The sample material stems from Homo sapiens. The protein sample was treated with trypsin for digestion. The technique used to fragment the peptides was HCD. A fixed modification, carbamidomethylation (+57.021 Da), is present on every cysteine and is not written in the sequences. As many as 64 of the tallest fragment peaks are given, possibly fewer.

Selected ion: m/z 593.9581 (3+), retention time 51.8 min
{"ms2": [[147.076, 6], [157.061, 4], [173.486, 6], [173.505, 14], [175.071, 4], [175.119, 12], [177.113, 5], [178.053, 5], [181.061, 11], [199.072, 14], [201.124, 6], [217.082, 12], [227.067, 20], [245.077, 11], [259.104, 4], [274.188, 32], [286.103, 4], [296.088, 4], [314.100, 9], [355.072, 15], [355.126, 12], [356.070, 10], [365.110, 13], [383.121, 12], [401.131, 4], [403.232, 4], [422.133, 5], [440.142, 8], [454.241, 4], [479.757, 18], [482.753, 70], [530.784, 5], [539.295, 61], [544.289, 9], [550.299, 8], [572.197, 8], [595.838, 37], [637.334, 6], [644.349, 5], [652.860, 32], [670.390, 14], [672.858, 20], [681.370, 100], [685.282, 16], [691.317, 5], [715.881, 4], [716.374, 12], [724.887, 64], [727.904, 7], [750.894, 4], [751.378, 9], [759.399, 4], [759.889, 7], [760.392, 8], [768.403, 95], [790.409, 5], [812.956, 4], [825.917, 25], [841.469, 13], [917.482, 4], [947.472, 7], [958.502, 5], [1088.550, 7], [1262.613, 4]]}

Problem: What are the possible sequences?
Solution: EDSSGNLLGRNSFEVR - 0.99

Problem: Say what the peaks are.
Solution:
mz,ion
175.119,y1
274.188,y2
403.232,y3
550.299,y4
637.334,y5
751.378,y6
454.241,y7(2+)
482.753,y8(2+)
539.295,y9(2+)
595.838,y10(2+)
652.860,y11(2+)
681.370,y12(2+)
724.887,y13(2+)
768.403,y14(2+)
825.917,y15(2+)
245.077,b2
947.472,y8-17
530.784,y9-17(2+)
644.349,y11-17(2+)
672.858,y12-17(2+)
715.881,y13-18(2+)
716.374,y13-17(2+)
759.399,y14-18(2+)
759.889,y14-17(2+)
227.067,b2-18
314.100,b3-18
401.131,b4-18
572.197,b6-18
685.282,b7-18
217.082,a2
147.076,int. SS-28
157.061,int. SS-18
175.071,int. SS
259.104,int. SGN
760.392,y14-17(2+) isotope